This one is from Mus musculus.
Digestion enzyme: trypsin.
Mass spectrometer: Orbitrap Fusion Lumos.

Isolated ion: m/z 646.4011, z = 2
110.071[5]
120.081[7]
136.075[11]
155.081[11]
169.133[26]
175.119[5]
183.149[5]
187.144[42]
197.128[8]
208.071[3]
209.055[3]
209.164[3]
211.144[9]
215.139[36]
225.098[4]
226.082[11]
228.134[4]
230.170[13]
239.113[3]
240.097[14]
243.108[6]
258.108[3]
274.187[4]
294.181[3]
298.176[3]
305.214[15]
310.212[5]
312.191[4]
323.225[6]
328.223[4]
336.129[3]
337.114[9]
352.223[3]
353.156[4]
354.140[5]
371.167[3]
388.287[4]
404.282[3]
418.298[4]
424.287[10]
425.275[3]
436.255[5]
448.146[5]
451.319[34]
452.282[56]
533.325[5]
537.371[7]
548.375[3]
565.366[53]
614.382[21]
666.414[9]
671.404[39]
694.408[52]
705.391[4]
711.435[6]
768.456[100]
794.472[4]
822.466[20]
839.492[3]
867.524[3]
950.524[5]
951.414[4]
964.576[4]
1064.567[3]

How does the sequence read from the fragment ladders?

Converting the precursor at m/z 646.4011 (2+) to neutral mass gives 1290.788 Da.

Series: y; read from: C-terminus; start: water plus a proton (19.018):
y1 451.319: +432.301 = K(+304.21)
y2 614.382: +163.063 = Y
y3 671.404: +57.022 = G
y4 768.456: +97.052 = P
y5 867.524: +99.068 = V
y6 964.576: +97.052 = P
Step from the last y ion to MH+: 327.22 = an unread stretch

b ladder, starting at 1.007 for a proton, read from the N-terminus:
b2 215.139: +214.132 = tentatively L/I + T, order unknown
b3 328.223: +113.084 = L/I
b4 425.275: +97.052 = P

Reading, N- to C-terminus: <214.132>LPVPGYK[TMTpro] (unresolved stretches are given as masses). Read L as L or I.

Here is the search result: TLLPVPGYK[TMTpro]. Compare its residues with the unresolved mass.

214.132 = TL (calculated 214.132)
The whole peptide comes to 1290.787 Da, against 1290.788 measured.

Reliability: secure, 99%
Matched peaks:
136.075,imm(Y)
155.081,int PG
183.149,int LP-CO
187.144,a_2
197.128,b_2-H2O
211.144,int LP
215.139,b_2
294.181,int PVP
305.214,intact tag
310.212,b_3-H2O
328.223,b_3
425.275,b_4
451.319,y_1
614.382,y_2
671.404,y_3
768.456,y_4
867.524,y_5
964.576,y_6